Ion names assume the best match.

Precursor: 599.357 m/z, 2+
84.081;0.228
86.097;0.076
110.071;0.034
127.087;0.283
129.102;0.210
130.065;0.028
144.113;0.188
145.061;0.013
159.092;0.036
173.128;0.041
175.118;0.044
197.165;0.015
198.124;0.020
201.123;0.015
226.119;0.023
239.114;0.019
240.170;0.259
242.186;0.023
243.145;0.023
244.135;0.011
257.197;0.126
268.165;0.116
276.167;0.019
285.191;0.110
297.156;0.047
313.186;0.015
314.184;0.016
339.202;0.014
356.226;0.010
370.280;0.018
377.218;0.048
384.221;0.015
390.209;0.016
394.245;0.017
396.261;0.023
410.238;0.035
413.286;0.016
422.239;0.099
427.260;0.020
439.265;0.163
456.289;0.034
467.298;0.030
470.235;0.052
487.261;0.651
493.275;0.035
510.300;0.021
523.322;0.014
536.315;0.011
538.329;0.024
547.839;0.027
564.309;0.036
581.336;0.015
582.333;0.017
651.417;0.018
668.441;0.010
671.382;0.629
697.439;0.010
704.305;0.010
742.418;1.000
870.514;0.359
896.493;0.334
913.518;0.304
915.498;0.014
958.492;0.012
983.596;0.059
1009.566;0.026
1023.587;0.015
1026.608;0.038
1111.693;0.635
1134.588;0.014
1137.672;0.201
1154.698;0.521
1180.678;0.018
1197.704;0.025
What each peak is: none made
Match: none found
Observed mass: 1196.699 Da

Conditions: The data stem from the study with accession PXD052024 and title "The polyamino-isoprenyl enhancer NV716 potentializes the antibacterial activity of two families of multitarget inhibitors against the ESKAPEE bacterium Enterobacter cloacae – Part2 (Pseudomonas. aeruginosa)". Sample from Pseudomonas aeruginosa BWHPSA046. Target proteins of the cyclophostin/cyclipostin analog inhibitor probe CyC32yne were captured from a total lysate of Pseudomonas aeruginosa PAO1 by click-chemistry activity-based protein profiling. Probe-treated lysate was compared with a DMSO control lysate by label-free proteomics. Conditions of this sample: strain: PAO1; material: total cell lysate; extract: streptavidin enrichment of desthiobiotin-clicked proteins. Proteolysis: trypsin. Mass spectrometer: Q Exactive Plus. Fragment m/z values are singly charged equivalents where a charge could be assigned, and as recorded otherwise.